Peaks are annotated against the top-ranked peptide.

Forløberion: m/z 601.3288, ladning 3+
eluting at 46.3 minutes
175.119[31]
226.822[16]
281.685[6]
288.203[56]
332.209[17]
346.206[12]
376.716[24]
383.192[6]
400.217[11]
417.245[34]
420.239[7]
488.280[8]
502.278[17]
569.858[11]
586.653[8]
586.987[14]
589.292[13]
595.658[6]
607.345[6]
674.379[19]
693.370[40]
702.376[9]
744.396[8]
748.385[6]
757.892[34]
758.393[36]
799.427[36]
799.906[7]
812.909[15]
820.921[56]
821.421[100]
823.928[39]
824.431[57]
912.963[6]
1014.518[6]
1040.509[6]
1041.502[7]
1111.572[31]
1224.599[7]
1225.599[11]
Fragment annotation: y1 +R (175.12), y2 +I (288.20), y3 +E (417.25), y5 +GD (589.29), y6 +L (702.38), y7 +P (799.43), y7++ (400.22), y10 +GGT (1014.52), y11 +P (1111.57), b2++ +[TMTpro]-TR (281.69), b3++ +E (346.21), b7++ (502.28), b9++ +PL (607.35), b11++ +GD (693.37), b12++ +E (757.89), b3-NH3 (674.38), p-NH3+++ (595.66), int PLGD (383.19), b12++ isotope (758.39)
Interpretation: [TMTpro]-TREPGGTPLGDEIR (99%)
Molecular formula: C70[13C]7H129N21[15N]2O26; Calculated mass: 1800.9655 Da; Matched intensity: 49%; Backbone bonds with an ion: 9 of 13; Measured neutral mass: 1800.965 Da; Order taken from the database: T1-R2, G5-T7, G10-D11

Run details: The sample originates from Bdellovibrio bacteriovorus HD100. Experimental condition: strain: HD100 and K-12 MG1655; material: cell pellet; genotype: wild type; medium: Ca/HEPES buffer. Proteins were digested with trypsin. Note that the instrument was Orbitrap Fusion Lumos.